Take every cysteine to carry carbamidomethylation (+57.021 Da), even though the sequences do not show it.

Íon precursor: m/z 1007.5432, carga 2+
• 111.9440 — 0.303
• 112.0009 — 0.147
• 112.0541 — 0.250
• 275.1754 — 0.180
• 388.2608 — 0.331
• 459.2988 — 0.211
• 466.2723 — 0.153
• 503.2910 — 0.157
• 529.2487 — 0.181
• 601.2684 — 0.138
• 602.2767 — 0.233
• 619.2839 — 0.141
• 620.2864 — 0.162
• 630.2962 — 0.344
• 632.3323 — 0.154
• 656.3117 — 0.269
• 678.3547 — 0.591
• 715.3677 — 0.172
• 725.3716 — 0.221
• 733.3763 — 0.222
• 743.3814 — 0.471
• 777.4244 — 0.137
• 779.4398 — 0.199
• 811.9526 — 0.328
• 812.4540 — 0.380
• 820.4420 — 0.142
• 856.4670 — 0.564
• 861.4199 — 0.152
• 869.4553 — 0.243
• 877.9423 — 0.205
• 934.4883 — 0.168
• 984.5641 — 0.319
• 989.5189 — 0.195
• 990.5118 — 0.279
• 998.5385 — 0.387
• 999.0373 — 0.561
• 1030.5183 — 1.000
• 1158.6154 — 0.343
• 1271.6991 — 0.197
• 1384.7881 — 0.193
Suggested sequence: YIDHTLLKPEATEDQIK 0.99
Theoretical neutral mass: 2013.0419 Da; Precursor error: +14.9 ppm; Share of listed intensity explained: 63%; Cleavages seen: 12 of 16; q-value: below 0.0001; Protein match: Deoxyribose-phosphate aldolase (deoC, A0A5F0MBS3); Residues: 8-24; Species: Carnobacterium divergens; Observed mass: 2013.072 Da; Order taken from the database: Y1-D3, P9-A11
Ions assigned:
y3+ 388.2608
y4+ 503.2910
y5+ 632.3323
y6+ 733.3763
y9+ 1030.5183
y10+ 1158.6154
y11+ 1271.6991
y12+ 1384.7881
y14++ 811.9526
b4+ 529.2487
b5+ 630.2962
b6+ 743.3814
b7+ 856.4670
b8+ 984.5641
b15++ 877.9423
b16++ 934.4883
y6-H2O+ 715.3677
b6-H2O+ 725.3716
precursor-H2O++ 998.5385
y14++ isotope 812.4540
precursor-H2O++ isotope 999.0373

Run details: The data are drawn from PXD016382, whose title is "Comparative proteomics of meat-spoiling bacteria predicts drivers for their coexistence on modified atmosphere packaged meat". The sample: material: bacterial cells; medium: meat simulation medium; time: exponential growth phase. For digestion, trypsin was used. Instrument: Q Exactive HF-X, HCD.